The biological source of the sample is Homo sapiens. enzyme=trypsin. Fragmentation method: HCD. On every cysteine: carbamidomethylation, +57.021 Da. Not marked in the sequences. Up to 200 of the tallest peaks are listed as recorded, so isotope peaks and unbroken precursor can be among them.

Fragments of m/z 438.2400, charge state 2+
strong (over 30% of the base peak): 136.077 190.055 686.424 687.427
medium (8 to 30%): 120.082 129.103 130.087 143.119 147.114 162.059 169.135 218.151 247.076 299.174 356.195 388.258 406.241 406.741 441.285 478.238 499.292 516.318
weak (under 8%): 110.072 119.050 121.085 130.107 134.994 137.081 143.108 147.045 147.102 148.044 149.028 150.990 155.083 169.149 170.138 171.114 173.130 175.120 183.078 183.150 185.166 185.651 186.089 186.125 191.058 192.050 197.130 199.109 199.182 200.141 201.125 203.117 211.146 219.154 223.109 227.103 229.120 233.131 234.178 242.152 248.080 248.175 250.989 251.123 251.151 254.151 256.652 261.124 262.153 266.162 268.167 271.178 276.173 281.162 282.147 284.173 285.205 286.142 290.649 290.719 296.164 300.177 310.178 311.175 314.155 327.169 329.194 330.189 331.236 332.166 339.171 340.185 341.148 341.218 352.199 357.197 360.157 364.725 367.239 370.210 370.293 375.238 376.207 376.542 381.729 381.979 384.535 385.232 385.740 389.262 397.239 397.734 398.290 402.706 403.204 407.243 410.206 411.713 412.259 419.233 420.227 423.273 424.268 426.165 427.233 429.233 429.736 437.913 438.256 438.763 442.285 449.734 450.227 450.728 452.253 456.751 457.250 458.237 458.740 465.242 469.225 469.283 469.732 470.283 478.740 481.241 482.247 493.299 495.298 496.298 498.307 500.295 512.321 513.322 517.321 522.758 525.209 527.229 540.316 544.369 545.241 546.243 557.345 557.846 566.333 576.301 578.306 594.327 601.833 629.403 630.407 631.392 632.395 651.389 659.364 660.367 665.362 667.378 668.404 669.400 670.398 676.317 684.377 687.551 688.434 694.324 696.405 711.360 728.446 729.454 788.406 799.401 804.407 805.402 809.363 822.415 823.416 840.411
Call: (ac)-M(ox)GIQGLAK
Certainty: 0.99
Modifications: acetylation on the N-terminus and oxidation on M1
Chemical formula: C37H66N10O12S
Monoisotopic mass: 874.4582 Da
Error: +8.2 ppm
Matched intensity: 59%
Bond coverage: 7 of 7
Organism: Homo sapiens
Neutral mass: 874.465 Da
Peaks accounted for: 129.103 = y1-H2O+, 130.087 = y1-NH3+, 130.107 = y1-H2O+ isotope, 143.119 = int GI-CO, 147.114 = y1+, 162.059 = a1+, 171.114 = int GI, 183.078 = b2-CH4SO+, 186.089 = int QG, 190.055 = b1+, 191.058 = b1+ isotope, 200.141 = y2-H2O+, 201.125 = y2-NH3+, 218.151 = y2+, 219.154 = y2+ isotope, 242.152 = int IQ, 247.076 = b2+, 248.080 = b2+ isotope, 296.164 = b3-CH4SO+, 299.174 = int GIQ, 300.177 = int GIQ isotope, 331.236 = y3+, 332.166 = a3+, 356.195 = int GIQG, 357.197 = int GIQG isotope, 360.157 = b3+, 370.210 = int QGLA, 388.258 = y4+, 389.262 = y4+ isotope, 406.241 = precursor-CH4SO++, 406.741 = precursor-CH4SO++ isotope, 407.243 = precursor-CH4SO++ 2nd isotope, 412.259 = int IQGL, 429.233 = precursor-H2O++, 429.736 = precursor-H2O++ isotope, 481.241 = b5-CH4SO+, 482.247 = b5-CH4SO+ isotope, 499.292 = y5-NH3+, 500.295 = y5-NH3+ isotope, 516.318 = y5+, 517.321 = y5+ isotope, 527.229 = b5-H2O+, 545.241 = b5+, 546.243 = b5+ isotope, 594.327 = b6-CH4SO+, 629.403 = y6+, 630.407 = y6+ isotope, 665.362 = b7-CH4SO+, 669.400 = y7-NH3+, 670.398 = y7-NH3+ isotope, 686.424 = y7+, 687.427 = y7+ isotope, 688.434 = y7+ 2nd isotope, 711.360 = b7-H2O+